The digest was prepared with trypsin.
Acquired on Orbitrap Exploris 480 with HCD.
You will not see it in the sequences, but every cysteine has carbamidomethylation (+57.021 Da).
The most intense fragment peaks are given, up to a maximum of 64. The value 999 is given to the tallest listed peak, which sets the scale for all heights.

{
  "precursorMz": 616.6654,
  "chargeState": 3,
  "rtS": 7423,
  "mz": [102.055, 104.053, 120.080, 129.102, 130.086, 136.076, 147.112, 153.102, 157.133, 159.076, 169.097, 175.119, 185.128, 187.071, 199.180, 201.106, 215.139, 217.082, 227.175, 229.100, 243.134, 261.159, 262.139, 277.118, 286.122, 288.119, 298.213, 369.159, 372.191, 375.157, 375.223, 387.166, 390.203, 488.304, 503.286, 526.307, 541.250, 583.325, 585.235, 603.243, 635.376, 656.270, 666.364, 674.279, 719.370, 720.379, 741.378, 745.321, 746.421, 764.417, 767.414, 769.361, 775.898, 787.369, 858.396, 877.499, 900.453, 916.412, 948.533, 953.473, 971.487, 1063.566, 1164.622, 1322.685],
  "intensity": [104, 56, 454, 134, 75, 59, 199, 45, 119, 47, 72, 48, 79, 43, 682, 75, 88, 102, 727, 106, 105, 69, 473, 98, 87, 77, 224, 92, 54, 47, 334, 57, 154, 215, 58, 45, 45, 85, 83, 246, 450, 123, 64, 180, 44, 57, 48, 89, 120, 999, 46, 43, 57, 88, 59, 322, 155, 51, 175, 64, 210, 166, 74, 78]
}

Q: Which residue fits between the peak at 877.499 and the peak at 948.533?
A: The observed gap, 71.034, agrees with the residue mass of alanine (A), 71.037.

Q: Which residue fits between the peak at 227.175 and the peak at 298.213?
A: The observed gap, 71.038, agrees with the residue mass of alanine (A), 71.037.

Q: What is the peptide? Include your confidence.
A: ILAPMGTTDAIEFLIDK
Probability: 99%

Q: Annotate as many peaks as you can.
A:
102.055 imm(E)
104.053 imm(M)
120.080 imm(F)
129.102 y1-H2O
130.086 y1-NH3
147.112 y1
157.133 internal LA-CO
159.076 internal GT
169.097 internal AP
185.128 internal LA
187.071 internal DA
199.180 a2
201.106 internal PM-CO
215.139 internal IE-CO
217.082 internal TD
227.175 b2
229.100 internal PM
243.134 internal IE
261.159 internal FL
262.139 y2
277.118 internal EF
286.122 internal PMG
288.119 internal TDA
298.213 b3
372.191 internal IEF-H2O
375.223 y3
387.166 internal PMGT
390.203 internal IEF
488.304 y4
503.286 internal IEFL
526.307 b5
583.325 b6
603.243 internal PMGTTD
635.376 y5
666.364 b7-H2O
764.417 y6
767.414 b8-H2O
775.898 y14(2+)
877.499 y7
900.453 b9
948.533 y8
953.473 b10-H2O
971.487 b10
1063.566 y9
1164.622 y10
1322.685 y12